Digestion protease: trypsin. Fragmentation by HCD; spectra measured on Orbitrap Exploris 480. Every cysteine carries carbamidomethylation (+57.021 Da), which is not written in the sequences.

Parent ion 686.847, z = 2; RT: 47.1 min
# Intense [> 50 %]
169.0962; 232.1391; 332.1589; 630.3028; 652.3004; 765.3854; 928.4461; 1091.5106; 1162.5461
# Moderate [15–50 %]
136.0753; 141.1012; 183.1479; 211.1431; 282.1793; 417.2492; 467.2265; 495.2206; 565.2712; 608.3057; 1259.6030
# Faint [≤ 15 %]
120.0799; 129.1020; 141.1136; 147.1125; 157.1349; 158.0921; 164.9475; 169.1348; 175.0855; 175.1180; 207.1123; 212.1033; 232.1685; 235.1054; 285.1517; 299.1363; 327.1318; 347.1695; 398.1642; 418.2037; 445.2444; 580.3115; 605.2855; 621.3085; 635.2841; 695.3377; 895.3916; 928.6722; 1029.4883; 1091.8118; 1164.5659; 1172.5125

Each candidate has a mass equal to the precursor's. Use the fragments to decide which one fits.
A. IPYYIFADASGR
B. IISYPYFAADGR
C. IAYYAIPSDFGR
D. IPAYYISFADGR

Option D. Number of matched b and y ions: 6 for A, 6 for B, 4 for C and 16 for D.

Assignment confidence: almost certain, 99%
Identified fragments:
928.45	y_8+
652.30	y_6+
765.39	y_7+
1162.55	y_10+
1091.51	y_9+
169.10	int(PA)
232.14	y_2+
630.30	y_11++
332.16	int(PAY)
495.22	int(PAYY)
211.14	b_2+
141.10	int(PA-CO)
1259.60	y_11+
282.18	b_3+
183.15	a_2+
608.31	b_5+
565.27	y_5+
136.08	immonium Y
417.25	a_4+
580.31	a_5+
120.08	immonium F
445.24	b_4+
327.13	int(YY)
418.20	y_4+
299.14	int(YY-CO)
175.12	y_1+
695.34	int(PAYYIS)
235.11	int(AY)
158.09	y_1-NH3+
207.11	int(AY-CO)
347.17	y_3+